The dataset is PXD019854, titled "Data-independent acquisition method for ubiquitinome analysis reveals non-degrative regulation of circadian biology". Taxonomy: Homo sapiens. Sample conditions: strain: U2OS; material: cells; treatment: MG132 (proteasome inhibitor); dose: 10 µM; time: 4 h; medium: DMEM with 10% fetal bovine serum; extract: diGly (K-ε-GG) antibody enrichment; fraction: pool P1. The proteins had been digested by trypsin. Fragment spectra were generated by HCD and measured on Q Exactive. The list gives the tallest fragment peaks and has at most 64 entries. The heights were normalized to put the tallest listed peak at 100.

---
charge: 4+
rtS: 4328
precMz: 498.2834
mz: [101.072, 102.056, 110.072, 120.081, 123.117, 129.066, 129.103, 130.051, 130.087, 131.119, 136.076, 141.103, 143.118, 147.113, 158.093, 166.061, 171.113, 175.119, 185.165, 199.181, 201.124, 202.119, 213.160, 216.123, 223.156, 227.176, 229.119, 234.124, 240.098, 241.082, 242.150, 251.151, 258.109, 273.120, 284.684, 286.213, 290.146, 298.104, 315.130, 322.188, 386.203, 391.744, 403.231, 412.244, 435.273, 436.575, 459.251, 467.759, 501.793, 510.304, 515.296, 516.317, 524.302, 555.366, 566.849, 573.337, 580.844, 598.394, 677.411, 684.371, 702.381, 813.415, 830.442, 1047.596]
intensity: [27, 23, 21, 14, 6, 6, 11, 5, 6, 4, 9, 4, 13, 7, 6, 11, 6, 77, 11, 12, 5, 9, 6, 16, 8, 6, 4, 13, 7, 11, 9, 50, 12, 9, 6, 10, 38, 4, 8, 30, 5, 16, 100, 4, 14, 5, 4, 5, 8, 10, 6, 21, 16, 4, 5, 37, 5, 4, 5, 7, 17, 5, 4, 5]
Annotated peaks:
ion	m/z
y1	175.119
y2	290.146
y3	403.231
y3²⁺	202.119
y4	516.317
y5	573.337
y6	702.381
y7	830.442
b2	251.151
b3	322.188
b4	435.273
b5	677.411
b7²⁺	467.759
b8	1047.596
b8²⁺	524.302
b9²⁺	580.844
y1-NH3	158.093
y2-NH3	273.120
y3-NH3	386.203
y6-H2O	684.371
y7-NH3	813.415
b7-NH3²⁺	459.251
b8-H2O²⁺	515.296
a2	223.156
int GL-CO	143.118
int GL	171.113
int LI-CO	199.181
int LD-CO	201.124
int LI	227.176
int LD	229.119
int EQ-H2O	240.098
int QL	242.150
int EQ	258.109
int QEG	315.130
imm Q	101.072
imm E	102.056
imm H	110.072
Peptide call: LHAIK(gg)EQLIQEGLLDR (99%)
PTMs: a diglycine remnant of ubiquitin on K5
Chemical formula: C87H148N26O27
Theoretical neutral mass: 1989.1007 Da
Explained intensity: 75%
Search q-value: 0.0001
From protein: Protein deacetylase HDAC6 (HDAC6, Q9UBN7)
Protein's organism: Homo sapiens